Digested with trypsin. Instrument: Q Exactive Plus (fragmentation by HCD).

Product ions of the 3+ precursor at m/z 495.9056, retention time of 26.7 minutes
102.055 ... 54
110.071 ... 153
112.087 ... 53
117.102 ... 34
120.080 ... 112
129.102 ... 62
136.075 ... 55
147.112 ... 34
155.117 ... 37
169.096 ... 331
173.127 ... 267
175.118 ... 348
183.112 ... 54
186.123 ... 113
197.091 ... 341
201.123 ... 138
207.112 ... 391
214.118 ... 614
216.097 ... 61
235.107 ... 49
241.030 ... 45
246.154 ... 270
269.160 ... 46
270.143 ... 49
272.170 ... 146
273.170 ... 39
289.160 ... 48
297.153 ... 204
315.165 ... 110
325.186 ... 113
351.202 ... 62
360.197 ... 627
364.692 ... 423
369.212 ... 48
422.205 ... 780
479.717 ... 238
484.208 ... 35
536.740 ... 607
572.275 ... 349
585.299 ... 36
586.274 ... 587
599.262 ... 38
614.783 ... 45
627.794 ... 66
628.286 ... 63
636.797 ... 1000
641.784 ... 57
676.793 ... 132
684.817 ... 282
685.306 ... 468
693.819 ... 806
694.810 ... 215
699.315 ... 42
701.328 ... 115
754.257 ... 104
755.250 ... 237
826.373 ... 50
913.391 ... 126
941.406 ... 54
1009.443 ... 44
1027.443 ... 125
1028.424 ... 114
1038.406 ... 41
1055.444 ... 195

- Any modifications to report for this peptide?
  No, none to report.

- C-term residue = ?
  Arginine [R].

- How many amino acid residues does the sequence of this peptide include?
  Length: 13 residues.

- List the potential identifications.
  VNTVNDDRPDNAR (0.99)

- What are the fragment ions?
  y11²⁺ at 636.797; y12²⁺ at 693.819; y7²⁺ at 422.205; y3 at 360.197; b2 at 214.118; y9²⁺ at 536.740; y10²⁺ at 586.274; y12-NH3²⁺ at 685.306; y6²⁺ at 364.692; y5 at 572.275; y1 at 175.118; b2-NH3 at 197.091; y12-H2O²⁺ at 684.817; y2 at 246.154; TV-CO internal at 173.127; y8²⁺ at 479.717; b3-H2O at 297.153; y9-NH3 at 1055.444; TV internal at 201.123; a2 at 186.123; b3 at 315.165; y11-H2O²⁺ at 627.794; y11-NH3²⁺ at 628.286; NT internal at 216.097; y8-NH3 at 941.406; TV-H2O internal at 183.112; imm R-NH3 at 112.087; y7-NH3 at 826.373

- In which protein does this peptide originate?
  Transcription termination factor Rho (rho, Q9KV50), residues 116 to 128.

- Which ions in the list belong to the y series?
  y1, y2, y3, y5, y6, y7, y8, y9, y10, y11 and y12.

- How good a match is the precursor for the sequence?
  Calculated m/z 495.9062 implies an error of -1.2 ppm.